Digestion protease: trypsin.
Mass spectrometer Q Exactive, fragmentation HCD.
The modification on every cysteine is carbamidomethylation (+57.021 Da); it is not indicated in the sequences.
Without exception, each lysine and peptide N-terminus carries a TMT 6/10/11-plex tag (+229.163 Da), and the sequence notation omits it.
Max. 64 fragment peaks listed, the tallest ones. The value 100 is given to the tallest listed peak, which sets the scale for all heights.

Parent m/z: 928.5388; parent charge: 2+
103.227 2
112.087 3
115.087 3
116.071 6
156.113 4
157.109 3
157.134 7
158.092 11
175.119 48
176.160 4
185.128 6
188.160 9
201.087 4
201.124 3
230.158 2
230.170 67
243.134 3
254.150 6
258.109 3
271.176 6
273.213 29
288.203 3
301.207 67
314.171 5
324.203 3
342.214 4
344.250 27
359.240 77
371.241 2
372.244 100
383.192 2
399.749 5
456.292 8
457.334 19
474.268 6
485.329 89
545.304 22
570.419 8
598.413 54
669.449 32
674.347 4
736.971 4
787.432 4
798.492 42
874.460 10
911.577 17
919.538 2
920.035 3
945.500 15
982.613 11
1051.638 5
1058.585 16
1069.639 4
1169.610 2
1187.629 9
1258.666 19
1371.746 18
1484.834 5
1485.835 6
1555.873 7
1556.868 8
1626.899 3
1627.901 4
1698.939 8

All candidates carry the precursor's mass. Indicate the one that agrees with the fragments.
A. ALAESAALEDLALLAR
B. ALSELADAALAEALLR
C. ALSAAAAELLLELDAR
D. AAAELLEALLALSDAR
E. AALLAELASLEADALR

Candidate E, AALLAELASLEADALR. How many b and y ions match? 6 for A, 4 for B, 4 for C, 7 for D and 24 for E.

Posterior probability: 99%
Fragment matches: 175.119 [y1], 288.203 [y2], 359.240 [y3], 474.268 [y4], 545.304 [y5], 674.347 [y6], 787.432 [y7], 874.460 [y8], 945.500 [y9], 1058.585 [y10], 1187.629 [y11], 1258.666 [y12], 1371.746 [y13], 1484.834 [y14], 1555.873 [y15], 301.207 [b1], 372.244 [b2], 485.329 [b3], 598.413 [b4], 669.449 [b5], 798.492 [b6], 911.577 [b7], 982.613 [b8], 1069.639 [b9], 157.109 [y1-H2O], 158.092 [y1-NH3], 271.176 [y2-NH3], 342.214 [y3-NH3], 1169.610 [y11-H2O], 1051.638 [b9-H2O], 273.213 [a1], 344.250 [a2], 457.334 [a3], 570.419 [a4], 919.538 [precursor-H2O++], 157.134 [internal-AL-CO], 185.128 [internal-AL], 201.087 [internal-AE], 201.124 [internal-SL], 243.134 [internal-EL], 258.109 [internal-ADA], 314.171 [internal-LAE], 112.087 [imm(R-NH3)], 230.170 [intact tag], 920.035 [precursor-H2O++ isotope], 1485.835 [y14 isotope], 1556.868 [y15 isotope]